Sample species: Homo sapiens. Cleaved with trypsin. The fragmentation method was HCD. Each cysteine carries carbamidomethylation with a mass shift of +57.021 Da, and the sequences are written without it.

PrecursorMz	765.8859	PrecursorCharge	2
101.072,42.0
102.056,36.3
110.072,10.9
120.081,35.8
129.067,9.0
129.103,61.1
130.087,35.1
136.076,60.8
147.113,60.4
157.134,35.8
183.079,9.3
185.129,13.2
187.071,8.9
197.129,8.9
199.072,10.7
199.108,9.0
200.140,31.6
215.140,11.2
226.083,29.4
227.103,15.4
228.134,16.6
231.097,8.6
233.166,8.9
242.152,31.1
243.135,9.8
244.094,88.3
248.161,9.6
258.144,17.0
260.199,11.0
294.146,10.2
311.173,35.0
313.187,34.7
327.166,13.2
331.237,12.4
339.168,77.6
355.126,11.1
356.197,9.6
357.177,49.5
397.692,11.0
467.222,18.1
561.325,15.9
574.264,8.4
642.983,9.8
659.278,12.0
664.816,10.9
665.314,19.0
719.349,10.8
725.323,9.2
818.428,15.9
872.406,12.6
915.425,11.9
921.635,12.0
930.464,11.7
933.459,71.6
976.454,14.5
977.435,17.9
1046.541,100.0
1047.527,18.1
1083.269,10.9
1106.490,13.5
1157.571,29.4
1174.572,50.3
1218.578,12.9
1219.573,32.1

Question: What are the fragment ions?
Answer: y1 (147.113), y2 (260.199), y3 (331.237), y5 (561.325), y7 (818.428), y8 (933.459), y9 (1046.541), b2 (244.094), b3 (357.177), y1-H2O (129.103), y1-NH3 (130.087), y10-NH3 (1157.571), b2-H2O (226.083), b3-H2O (339.168), a1 (102.056), int. AI-CO (157.134), int. AI (185.129), int. NL-CO (200.140), int. NL (228.134), int. ET (231.097), int. LQ (242.152), Q immonium (101.072)

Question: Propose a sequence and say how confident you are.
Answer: ENLQLN(+0.98)QETEAIK, probability 90%

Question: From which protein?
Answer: N-acetyltaurine hydrolase (PTER, Q96BW5), residues 69 to 81.

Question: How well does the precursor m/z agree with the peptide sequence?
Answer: The error is 0.0 ppm relative to the theoretical m/z of 765.8859.

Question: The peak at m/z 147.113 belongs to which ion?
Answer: Peak at m/z 147.113, assigned y1: the last residue (K), charge 1+.